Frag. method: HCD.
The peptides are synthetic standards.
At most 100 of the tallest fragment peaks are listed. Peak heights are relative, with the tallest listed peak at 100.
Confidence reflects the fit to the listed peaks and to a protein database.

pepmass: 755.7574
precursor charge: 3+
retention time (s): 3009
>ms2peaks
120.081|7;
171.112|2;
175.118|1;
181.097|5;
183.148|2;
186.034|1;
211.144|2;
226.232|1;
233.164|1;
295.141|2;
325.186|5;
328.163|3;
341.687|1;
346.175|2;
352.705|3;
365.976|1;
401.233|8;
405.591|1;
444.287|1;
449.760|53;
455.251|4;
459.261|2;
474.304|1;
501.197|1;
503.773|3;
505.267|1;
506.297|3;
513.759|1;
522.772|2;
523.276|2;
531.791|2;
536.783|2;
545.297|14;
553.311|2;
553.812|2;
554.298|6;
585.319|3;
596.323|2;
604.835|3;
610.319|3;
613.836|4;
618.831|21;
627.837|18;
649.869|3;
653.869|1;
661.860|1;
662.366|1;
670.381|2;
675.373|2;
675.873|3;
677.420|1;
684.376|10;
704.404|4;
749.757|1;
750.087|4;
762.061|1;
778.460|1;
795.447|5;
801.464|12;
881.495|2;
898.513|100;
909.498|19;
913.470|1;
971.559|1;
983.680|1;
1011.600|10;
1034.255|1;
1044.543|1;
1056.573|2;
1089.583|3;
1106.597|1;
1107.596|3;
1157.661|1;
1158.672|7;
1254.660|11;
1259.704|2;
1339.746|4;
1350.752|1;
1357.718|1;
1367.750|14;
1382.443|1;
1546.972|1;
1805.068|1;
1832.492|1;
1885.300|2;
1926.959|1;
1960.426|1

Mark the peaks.
120.081	imm. F
175.118	y1
183.148	PL-CO internal
211.144	PL internal
325.186	PLN internal
328.163	PTF-H2O internal
341.687	b6^2
346.175	PTF internal
352.705	y6^2
401.233	y7^2
444.287	y4
449.760	y8^2
455.251	b8^2
459.261	PTFI internal
503.773	b9^2
506.297	y9^2
545.297	b10-H2O^2
554.298	b10^2
585.319	b5
618.831	b11-H2O^2
627.837	b11^2
670.381	y12-NH3^2
675.373	b12-H2O^2
675.873	b12-NH3^2
684.376	b12^2
704.404	y6
749.757	precursor-H2O^3
750.087	precursor-NH3^3
795.447	b7
801.464	y7
881.495	y8-NH3
898.513	y8
909.498	b8
1011.600	y9
1089.583	b10-H2O
1107.596	b10
1158.672	y10
1254.660	b11
1259.704	y11
1339.746	y12-NH3
1367.750	b12

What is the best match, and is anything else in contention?
MSRPLPLNPTFIPPPYGVLR (almost certain)

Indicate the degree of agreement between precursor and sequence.
The error is 0.0 ppm relative to the theoretical m/z of 755.7574.

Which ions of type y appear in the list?
y1, y4, y6, y7, y8, y9, y10 and y11.